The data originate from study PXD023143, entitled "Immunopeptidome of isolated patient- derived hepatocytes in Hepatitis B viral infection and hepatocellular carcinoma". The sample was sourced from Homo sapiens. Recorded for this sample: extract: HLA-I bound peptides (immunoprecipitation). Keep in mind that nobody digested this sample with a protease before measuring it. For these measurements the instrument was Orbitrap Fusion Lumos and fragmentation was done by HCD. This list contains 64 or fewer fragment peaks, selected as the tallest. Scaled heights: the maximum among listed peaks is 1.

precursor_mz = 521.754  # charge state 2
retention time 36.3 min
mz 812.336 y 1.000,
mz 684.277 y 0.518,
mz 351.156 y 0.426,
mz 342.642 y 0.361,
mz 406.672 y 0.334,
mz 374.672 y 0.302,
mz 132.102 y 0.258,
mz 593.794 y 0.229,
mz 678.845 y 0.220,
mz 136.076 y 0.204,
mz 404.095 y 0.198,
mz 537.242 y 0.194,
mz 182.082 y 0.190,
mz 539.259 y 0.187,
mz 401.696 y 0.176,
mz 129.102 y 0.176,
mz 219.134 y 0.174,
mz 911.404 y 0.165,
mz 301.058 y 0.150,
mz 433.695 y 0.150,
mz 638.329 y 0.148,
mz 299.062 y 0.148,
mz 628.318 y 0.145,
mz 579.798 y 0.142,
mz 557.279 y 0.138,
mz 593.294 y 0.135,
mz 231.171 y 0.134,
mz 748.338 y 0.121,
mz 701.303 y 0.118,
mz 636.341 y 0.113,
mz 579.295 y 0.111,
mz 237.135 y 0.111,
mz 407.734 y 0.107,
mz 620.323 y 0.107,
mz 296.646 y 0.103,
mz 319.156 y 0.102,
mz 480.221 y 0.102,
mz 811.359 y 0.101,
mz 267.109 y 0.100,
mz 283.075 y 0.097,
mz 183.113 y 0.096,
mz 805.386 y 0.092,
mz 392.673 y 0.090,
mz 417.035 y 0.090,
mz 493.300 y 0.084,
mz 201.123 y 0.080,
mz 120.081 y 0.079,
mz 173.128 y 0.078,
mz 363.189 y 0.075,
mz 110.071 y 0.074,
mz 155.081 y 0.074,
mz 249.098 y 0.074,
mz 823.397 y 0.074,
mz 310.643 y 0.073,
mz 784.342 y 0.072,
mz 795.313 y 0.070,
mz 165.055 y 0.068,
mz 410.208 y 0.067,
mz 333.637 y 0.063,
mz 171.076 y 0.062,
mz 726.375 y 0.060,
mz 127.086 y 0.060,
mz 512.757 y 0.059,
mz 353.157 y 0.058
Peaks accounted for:
812.336 → b7
684.277 → b6
342.642 → b6^2
406.672 → b7^2
132.102 → y1
537.242 → b5
911.404 → b8
231.171 → y2
748.338 → b7-CH4SO
237.135 → b2
480.221 → b4
110.071 → imm H
784.342 → a7
795.313 → b7-NH3
333.637 → b6-H2O^2
Leading candidate: VHNEGM[+15.9949]QVL
Estimated probability: 99%
Formula: C43H71N13O15S | Explained intensity: 37% | Source protein: A-kinase anchor protein 9 (AKAP9, Q99996) | Residues: 2950-2958 | Taxon: Homo sapiens | Precursor neutral mass: 1041.493 Da | Residues the ladder does not order: V1-H2, N3-E4